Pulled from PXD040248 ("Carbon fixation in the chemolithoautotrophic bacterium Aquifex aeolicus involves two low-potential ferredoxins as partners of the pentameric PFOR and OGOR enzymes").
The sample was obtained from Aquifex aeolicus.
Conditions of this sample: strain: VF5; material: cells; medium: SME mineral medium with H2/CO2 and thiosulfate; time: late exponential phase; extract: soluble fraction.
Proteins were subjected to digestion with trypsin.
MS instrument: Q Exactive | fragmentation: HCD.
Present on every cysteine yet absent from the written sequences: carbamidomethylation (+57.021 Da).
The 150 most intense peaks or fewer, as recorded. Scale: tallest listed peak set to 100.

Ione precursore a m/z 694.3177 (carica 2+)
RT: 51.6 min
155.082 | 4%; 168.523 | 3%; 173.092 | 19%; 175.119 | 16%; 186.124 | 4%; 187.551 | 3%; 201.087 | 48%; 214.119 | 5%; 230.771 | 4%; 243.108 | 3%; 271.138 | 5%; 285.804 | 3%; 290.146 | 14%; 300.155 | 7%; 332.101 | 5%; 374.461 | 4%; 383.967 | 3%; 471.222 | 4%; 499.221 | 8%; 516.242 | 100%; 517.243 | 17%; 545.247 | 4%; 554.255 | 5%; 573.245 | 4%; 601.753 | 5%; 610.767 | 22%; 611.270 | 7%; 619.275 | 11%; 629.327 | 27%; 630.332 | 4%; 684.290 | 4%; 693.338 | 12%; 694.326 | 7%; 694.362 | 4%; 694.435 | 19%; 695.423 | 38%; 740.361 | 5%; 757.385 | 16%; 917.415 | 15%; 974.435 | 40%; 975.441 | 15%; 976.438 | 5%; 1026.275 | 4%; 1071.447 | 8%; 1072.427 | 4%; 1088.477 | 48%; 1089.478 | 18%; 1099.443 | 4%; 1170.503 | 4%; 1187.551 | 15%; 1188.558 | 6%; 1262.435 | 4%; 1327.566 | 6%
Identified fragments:
  175.119 y1 +R
  290.146 y2 +D
  516.242 y4 +PE
  629.327 y5 +L
  757.385 y6 +Q
  917.415 y7 +C
  974.435 y8 +G
  1088.477 y9 +N
  1187.551 y10 +V
  201.087 b2 +AE
  300.155 b3 +V
  471.222 b5 +NG
  499.221 y4-NH3
  740.361 y6-NH3
  1071.447 y9-NH3
  173.092 a2
  186.124 internal-VN-CO
  214.119 internal-VN
  271.138 internal-VNG
  332.101 internal-NGC
  517.243 y4 iso1
  630.332 y5 iso1
  975.441 y8 iso1
  976.438 y8 iso2
  1089.478 y9 iso1
  1188.558 y10 iso1
Match: AEVNGCQLPEDR
How sure: 99%
PTMs: only the fixed ones
Formula: C55H90N18O22S
Matched intensity: 71%
Bonds covered: 9 of 11
Protein: Glycine cleavage system H protein 5 (gcvH5, O66720)
Protein's organism: Aquifex aeolicus
Neutral mass: 1386.621 Da